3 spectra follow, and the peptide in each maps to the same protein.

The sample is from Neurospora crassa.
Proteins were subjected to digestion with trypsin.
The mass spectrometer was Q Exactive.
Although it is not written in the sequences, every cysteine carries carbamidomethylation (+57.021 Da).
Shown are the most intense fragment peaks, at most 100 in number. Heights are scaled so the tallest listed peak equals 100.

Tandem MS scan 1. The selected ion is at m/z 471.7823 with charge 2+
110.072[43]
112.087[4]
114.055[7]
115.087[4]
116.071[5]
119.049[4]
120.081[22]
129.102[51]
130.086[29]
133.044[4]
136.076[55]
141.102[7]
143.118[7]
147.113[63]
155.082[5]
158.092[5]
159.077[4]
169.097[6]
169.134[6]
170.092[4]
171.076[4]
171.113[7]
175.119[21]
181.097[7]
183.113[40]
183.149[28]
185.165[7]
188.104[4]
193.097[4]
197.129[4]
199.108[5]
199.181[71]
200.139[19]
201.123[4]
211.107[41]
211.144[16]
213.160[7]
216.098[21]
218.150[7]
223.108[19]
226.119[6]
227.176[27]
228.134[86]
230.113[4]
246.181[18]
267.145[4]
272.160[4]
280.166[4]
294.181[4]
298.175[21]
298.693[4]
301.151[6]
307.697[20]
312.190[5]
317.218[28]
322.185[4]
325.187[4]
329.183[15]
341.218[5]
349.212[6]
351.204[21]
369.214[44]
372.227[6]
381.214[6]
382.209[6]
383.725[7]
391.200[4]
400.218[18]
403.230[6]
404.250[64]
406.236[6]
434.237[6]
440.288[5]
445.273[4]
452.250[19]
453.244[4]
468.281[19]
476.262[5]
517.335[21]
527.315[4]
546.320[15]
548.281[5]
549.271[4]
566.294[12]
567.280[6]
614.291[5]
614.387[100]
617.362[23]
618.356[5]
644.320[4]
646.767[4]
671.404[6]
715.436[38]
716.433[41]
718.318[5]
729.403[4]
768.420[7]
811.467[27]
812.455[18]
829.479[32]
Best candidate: INTPISAVK
Assignment confidence: confident
Annotated peaks:
y1 +K 147.113
y2 +V 246.181
y3 +A 317.218
y4 +S 404.250
y5 +I 517.335
y6 +P 614.387
y6^2+ 307.697
y7 +T 715.436
y8 +N 829.479
b2 +IN 228.134
b3 +T 329.183
y1-H2O 129.102
y1-NH3 130.086
y6-H2O^2+ 298.693
y7-H2O^2+ 349.212
y8-H2O 811.467
y8-NH3 812.455
y8-H2O^2+ 406.236
b2-NH3 211.107
a2 200.139
internal AV-CO 143.118
internal SA 159.077
internal AV 171.113
internal TP-H2O 181.097
internal IS-H2O 183.113
internal PI-CO 183.149
internal NT-CO 188.104
internal TP 199.108
internal IS 201.123
internal PI 211.144
internal NT 216.098
internal ISA 272.160
internal PIS-H2O 280.166
internal TPI-H2O 294.181
internal PIS 298.175
internal TPI 312.190
internal PISA 369.214
internal PISAV 468.281

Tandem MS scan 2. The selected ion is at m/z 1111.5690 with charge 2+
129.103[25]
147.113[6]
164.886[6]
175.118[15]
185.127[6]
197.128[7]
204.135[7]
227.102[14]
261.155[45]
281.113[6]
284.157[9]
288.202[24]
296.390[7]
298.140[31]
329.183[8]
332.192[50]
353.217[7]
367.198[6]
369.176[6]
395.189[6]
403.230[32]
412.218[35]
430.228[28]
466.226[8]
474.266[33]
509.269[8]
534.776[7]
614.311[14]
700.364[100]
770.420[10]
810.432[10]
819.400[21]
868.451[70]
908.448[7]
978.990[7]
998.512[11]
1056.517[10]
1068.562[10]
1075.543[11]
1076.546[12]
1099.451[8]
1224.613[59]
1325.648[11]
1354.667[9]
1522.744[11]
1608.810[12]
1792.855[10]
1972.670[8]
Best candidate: KAETPSPVSTPASTPAPEAAAGGK
Assignment confidence: confident
Annotated peaks:
y1 +K 147.113
y2 +G 204.135
y3 +G 261.155
y4 +A 332.192
y5 +A 403.230
y6 +A 474.266
y8 +PE 700.364
y10 +PA 868.451
y12 +ST 1056.517
y14 +PA 1224.613
y15 +T 1325.648
y18 +PVS 1608.810
b3 +KAE 329.183
b4 +T 430.228
b6 +PS 614.311
b8 +PV 810.432
b10 +ST 998.512
b14 1354.667
y1-H2O 129.103
b4-H2O 412.218
b5-H2O 509.269
internal PV 197.128
internal PE 227.102
internal SPV 284.157
internal APE 298.140
internal TPAP 367.198
internal APEA 369.176
internal PAPE 395.189
internal PAPEA 466.226

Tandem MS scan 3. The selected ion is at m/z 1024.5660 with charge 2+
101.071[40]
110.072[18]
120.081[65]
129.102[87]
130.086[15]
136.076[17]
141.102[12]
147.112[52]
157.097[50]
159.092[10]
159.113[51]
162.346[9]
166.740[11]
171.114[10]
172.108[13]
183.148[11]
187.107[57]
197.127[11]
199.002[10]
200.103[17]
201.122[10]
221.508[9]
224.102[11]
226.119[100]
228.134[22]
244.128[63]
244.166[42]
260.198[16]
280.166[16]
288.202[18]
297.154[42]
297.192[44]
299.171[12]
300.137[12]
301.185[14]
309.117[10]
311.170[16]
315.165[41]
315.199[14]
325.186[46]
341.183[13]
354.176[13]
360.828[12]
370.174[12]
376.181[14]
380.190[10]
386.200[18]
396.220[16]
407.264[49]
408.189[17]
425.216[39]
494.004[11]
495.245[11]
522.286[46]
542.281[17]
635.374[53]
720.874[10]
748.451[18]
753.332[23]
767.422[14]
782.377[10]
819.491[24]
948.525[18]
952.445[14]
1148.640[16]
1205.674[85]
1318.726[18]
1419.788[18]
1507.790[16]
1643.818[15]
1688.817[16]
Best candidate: GVSVQASTLGSLEALLDFLK
Assignment confidence: confident
Annotated peaks:
y1 +K 147.112
y2 +L 260.198
y3 +F 407.264
y4 +D 522.286
y5 +L 635.374
y6 +L 748.451
y7 +A 819.491
y8 +E 948.525
y10 +SL 1148.640
y11 +G 1205.674
y13 +TL 1419.788
b2 +GV 157.097
b3 +S 244.128
b6 +VQA 542.281
y1-NH3 130.086
b3-H2O 226.119
b4-H2O 325.186
a2 129.102
internal VS-CO 159.113
internal QA-CO 172.108
internal VS 187.107
internal QA 200.103
internal SL 201.122
internal VQ 228.134
internal SVQ-H2O 297.154
internal VQA 299.171
internal SVQ 315.165
internal SVQA 386.200
Q immonium 101.071
F immonium 120.081

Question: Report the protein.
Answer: Eukaryotic translation initiation factor 5B (NCU05270, Q7S829).

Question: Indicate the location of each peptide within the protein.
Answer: KAETPSPVSTPASTPAPEAAAGGK (195-218), GVSVQASTLGSLEALLDFLK (858-877), INTPISAVK (997-1005).

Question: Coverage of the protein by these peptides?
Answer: 53 out of 1102 residues (5%).